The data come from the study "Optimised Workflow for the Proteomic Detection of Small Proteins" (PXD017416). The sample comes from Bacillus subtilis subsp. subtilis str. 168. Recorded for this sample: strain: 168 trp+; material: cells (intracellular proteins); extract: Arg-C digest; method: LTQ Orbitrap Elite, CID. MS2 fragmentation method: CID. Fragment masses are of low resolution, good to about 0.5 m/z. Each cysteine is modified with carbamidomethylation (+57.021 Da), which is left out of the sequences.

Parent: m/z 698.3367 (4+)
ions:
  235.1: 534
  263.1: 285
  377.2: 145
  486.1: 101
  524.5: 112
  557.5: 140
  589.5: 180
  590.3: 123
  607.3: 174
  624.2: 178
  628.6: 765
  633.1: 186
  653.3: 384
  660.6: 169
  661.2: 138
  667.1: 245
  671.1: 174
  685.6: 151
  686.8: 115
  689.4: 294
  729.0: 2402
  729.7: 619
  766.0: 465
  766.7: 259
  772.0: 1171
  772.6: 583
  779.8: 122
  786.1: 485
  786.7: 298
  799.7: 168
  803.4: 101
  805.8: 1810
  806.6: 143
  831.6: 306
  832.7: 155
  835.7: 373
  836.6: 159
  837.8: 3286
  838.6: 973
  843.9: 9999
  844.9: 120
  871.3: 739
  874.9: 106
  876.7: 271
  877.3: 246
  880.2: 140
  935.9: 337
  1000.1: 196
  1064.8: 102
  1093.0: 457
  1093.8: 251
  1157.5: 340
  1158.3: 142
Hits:
1. YVNTEGEQEAVDTLFYKRTEIER | 98%
Mods: none
Formula: C122H188N32O43
Monoisotopic mass: 2789.3508 Da
Mass error: -11.9 ppm
Intensity explained: 60%
Backbone bonds with an ion: 8 of 22
Source protein: 3-isopropylmalate dehydrogenase (leuB, P05645)
Protein positions: 149-171
Order taken from the database: E5-Q8, D12-R23
What each peak is: y12 2+ 786.1, y13 2+ 835.7, y14 2+ 871.3, y15 2+ 935.9, y19 3+ 772.0, y20 3+ 805.8, y21 3+ 843.9, y22 3+ 876.7, b2 263.1, a2 235.1, y21-H2O 3+ or y21-NH3 3+ 837.8